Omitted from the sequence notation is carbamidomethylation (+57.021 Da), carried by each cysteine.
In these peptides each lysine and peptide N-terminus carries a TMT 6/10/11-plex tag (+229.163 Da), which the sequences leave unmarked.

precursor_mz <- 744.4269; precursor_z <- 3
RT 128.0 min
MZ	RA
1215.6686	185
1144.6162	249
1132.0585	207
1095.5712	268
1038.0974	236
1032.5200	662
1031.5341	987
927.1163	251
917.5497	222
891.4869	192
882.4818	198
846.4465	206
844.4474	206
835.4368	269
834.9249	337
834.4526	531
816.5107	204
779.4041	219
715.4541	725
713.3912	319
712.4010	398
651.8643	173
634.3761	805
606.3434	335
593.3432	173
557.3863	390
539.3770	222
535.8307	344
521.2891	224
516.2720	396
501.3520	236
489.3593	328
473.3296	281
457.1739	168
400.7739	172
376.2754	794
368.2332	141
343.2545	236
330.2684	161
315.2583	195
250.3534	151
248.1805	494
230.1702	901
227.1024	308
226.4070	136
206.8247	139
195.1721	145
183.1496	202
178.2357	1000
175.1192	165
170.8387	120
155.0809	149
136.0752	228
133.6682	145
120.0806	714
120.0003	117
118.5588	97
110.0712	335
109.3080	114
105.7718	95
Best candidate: YGALPDQGIAVTTPELK
Match confidence: 0.99
Formula: C96[13C]8H169N21[15N]2O30
Theoretical neutral mass: 2230.2615 Da
Matched intensity: 29%
Bonds covered: 8 of 16
From protein: Immunoglobulin binding protein 1 (IGBP1, A0ABI7WS24)
Protein positions: 278-294
Fragment annotation: 136.0752 -> Imm-Y; 230.1702 -> tag ion; 376.2754 -> y1; 489.3593 -> y2; 521.2891 -> b3; 634.3761 -> b4; 715.4541 -> y4; 917.5497 -> y6; 1031.5341 -> b8; 1144.6162 -> b9

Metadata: Sample species: Felis catus. The sample: material: kidney medulla. Proteolytic enzyme: trypsin. These spectra were measured on Orbitrap Fusion Lumos.